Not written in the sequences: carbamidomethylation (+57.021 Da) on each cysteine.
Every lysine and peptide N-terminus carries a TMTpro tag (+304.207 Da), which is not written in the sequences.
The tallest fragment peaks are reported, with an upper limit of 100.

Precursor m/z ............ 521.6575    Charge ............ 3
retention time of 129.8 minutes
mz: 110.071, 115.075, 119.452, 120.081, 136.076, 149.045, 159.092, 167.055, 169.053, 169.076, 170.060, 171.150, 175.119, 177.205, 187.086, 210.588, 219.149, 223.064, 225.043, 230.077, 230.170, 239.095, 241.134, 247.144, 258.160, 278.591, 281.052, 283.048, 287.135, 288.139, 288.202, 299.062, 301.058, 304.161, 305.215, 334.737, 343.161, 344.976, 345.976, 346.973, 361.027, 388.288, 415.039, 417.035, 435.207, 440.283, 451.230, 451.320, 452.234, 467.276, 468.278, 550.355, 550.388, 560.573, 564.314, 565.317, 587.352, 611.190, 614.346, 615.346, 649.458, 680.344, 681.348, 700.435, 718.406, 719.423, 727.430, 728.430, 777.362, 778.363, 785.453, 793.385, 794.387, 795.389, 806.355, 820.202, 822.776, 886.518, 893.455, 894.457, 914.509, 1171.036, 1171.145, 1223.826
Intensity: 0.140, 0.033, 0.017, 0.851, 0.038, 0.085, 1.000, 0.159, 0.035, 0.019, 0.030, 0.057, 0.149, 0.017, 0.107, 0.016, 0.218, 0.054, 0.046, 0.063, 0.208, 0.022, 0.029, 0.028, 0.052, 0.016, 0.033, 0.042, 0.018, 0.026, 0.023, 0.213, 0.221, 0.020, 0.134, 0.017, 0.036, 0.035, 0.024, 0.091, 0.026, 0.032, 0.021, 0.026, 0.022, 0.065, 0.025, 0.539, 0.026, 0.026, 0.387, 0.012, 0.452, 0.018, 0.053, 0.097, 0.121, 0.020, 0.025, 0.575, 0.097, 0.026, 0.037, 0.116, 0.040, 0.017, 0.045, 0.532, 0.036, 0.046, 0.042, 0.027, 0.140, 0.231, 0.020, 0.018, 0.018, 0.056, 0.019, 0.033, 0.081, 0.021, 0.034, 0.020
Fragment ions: 451.320 is y_1, 550.388 is y_2, 649.458 is y_3, 468.278 is b_1, 615.346 is b_2, 728.430 is b_3, 914.509 is b_4, 440.283 is a_1, 587.352 is a_2, 700.435 is a_3, 886.518 is a_4, 120.081 is imm(F), 136.076 is imm(Y), 159.092 is imm(W), 305.215 is whole tag
Best candidate: YFLWVVK
Probability: 98%
Lower-ranked matches: n/a
Monoisotopic mass: 1561.9518 Da | Precursor mass error: -0.7 ppm | Backbone bonds with an ion: 6 of 6 | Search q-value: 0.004 | From protein: Growth factor receptor-bound protein 2 (GRB2, P62993) | Position in protein: 118-124

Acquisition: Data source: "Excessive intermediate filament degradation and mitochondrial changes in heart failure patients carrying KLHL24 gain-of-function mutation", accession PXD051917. The sample comes from Homo sapiens. Digestion: trypsin. MS instrument: Orbitrap Exploris 480 | fragmentation: HCD.